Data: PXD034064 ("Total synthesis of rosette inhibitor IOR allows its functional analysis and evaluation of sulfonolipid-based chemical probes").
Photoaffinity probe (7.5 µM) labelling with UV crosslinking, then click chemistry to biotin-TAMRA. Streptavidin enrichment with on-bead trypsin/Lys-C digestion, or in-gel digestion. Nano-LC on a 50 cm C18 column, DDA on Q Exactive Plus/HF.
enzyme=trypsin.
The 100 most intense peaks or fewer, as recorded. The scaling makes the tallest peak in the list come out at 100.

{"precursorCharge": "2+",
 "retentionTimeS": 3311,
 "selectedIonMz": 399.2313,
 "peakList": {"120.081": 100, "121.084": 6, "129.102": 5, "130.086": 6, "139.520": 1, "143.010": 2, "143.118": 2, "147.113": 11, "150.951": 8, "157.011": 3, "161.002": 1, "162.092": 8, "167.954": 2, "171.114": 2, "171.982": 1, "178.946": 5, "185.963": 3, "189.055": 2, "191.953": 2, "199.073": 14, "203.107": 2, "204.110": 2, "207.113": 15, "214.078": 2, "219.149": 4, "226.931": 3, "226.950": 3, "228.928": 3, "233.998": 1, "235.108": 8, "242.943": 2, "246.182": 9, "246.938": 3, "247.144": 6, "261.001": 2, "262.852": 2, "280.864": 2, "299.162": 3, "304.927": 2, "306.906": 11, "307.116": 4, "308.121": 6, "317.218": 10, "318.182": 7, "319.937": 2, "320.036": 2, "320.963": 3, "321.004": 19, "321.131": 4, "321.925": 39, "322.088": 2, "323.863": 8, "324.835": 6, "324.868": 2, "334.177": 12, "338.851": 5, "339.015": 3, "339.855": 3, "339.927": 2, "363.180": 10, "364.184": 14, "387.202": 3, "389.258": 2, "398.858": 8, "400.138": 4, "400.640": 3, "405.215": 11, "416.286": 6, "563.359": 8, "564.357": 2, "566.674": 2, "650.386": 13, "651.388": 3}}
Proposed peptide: FSFVAVK
Confidence in the match: firm
Other contenders: none close
PTMs: none
Error: -0.3 ppm
Matched intensity: 47%
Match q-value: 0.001
Protein match: ubiquitinyl hydrolase 1 (PTSG_09392, F2UMH7)
Order not fixed by the main ion series: none
Interpreted peaks:
120.081 → immonium F
207.113 → a2
650.386 → y6
334.177 → internal SFV
405.215 → internal SFVA
147.113 → y1
317.218 → y3
246.182 → y2
235.108 → b2
563.359 → y5
318.182 → internal FVA
130.086 → y1-NH3
121.084 → immonium F M+1
416.286 → y4
129.102 → y1-H2O
651.388 → y6 M+1
564.357 → y5 M+1